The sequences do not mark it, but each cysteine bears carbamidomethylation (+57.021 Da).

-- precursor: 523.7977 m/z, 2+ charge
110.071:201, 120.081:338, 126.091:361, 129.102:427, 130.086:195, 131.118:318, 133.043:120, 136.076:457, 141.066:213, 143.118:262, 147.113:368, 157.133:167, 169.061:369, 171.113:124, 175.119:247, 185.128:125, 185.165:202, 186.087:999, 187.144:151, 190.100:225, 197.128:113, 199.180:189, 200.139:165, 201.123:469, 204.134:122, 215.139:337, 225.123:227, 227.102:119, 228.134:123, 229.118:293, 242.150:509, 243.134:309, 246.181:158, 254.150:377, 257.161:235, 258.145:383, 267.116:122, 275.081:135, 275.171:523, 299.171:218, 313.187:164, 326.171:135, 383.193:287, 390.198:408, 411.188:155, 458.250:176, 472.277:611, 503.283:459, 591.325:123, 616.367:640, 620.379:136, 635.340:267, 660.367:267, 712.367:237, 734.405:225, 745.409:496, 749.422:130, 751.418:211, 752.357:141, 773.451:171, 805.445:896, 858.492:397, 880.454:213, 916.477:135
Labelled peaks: y1-H2O 129.102, y1-NH3 130.086, imm. Y 136.076, y1 147.113, b2-NH3 225.123, b2 242.150, y2 246.181, int. QAV 299.171, b3 313.187, int. PEV 326.171, y8-H2O++ 458.250, y4 472.277, y5 635.340, y6 734.405, y7 805.445, y8-NH3 916.477
Best hit: LQAVYPEVK
Match probability: 99%
Close rivals: none
Modified residues: none
Precursor mass error: +0.0 ppm
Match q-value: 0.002
Neutral mass: 1045.581 Da
Stretches of unproven order: L1-Q2, P6-E7

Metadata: Enzyme used for proteolysis: trypsin. Instrument and fragmentation method: Orbitrap Fusion, HCD.